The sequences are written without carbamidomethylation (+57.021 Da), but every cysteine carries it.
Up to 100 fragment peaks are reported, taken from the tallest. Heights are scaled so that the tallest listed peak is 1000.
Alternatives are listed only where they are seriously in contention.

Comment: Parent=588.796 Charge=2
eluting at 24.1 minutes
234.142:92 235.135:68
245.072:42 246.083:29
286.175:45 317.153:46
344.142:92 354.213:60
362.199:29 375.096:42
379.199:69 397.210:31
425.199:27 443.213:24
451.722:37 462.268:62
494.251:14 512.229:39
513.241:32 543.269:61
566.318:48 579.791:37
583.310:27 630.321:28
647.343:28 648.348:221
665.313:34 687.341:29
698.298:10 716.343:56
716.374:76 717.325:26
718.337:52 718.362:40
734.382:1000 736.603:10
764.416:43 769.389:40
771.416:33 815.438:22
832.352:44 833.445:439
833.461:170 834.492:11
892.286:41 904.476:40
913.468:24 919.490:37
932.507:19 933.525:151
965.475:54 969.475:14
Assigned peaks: y2 = 234.142, y3 = 362.199, y5 = 647.343, y6 = 734.382, y7 = 833.445, y8 = 932.507, b2 = 245.072, b3 = 344.142, b4 = 443.213, y5-NH3 = 630.321, y6-H2O = 716.374, y7-H2O = 815.438, b4-H2O = 425.199, b5-H2O = 512.229, b6-H2O = 698.298, p-H2O 2+ = 579.791, internal VVS = 286.175
Possible identities:
- EDVVSWVQSK [99%]
Elemental formula: C52H81N13O18 | Calculated monoisotopic mass: 1175.5823 Da | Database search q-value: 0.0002 | Precursor neutral mass: 1175.577 Da

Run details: Sample organism: Nicotiana benthamiana. Sample conditions: material: leaf; treatment: TurboID-EYFP-p14 (bait); extract: streptavidin enrichment of biotinylated proteins; dose: 200 µM biotin; time: 40 h post-infiltration plus 6 h biotin; method: timsTOF Pro 2, DDA. The sample was digested using trypsin.